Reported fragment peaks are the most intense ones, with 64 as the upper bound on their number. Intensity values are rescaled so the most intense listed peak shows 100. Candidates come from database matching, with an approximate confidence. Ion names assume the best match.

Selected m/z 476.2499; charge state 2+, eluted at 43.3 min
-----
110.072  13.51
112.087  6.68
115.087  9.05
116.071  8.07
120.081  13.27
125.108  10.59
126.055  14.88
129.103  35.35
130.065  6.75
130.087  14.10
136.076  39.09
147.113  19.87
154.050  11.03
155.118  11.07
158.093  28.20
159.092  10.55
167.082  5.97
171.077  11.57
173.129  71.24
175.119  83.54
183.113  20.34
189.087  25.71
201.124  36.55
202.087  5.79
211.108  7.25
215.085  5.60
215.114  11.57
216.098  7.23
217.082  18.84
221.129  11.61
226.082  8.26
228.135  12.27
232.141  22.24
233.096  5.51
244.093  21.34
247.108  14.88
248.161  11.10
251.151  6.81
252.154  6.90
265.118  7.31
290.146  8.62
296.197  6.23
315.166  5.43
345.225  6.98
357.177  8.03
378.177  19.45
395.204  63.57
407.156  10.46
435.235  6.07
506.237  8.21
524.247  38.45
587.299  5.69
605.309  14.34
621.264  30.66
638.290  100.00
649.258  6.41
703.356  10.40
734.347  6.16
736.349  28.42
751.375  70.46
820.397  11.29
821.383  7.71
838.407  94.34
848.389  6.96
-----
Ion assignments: imm R-NH3 at 112.087; imm Y at 136.076; y1-NH3 at 158.093; a2 at 173.129; y1 at 175.119; b2-H2O at 183.113; b2 at 201.124; y2-NH3 at 215.114; int NE-CO at 216.098; int NE-H2O at 226.082; int LN at 228.135; y2 at 232.141; int NE at 244.093; b3-H2O at 296.197; int SLN at 315.166; int LNE at 357.177; y3-NH3 at 378.177; y3 at 395.204; int NEY at 407.156; y4-H2O at 506.237; y4 at 524.247; y5-NH3 at 621.264; y5 at 638.290; y6-NH3 at 734.347; y6 at 751.375; y7-H2O at 820.397; y7-NH3 at 821.383; y7 at 838.407
Interpretation: LSLNEYGR
Conf.: confident, 99%
Chemical formula: C41H66N12O14
Mass error: +3.3 ppm
Intensity explained: 67%
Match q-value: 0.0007
Species: Mus musculus
Neutral mass: 950.485 Da
Order taken from the database: none

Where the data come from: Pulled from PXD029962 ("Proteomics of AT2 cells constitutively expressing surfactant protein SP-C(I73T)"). Sample source (organism): Mus musculus. Experimental condition: strain: C57BL/6J; material: isolated lung alveolar type 2 cells; genotype: Sftpc I73T knock-in (I73T/CreERT). Proteins were digested with trypsin. Peptides were fragmented with HCD and the spectra were recorded on Q Exactive HF.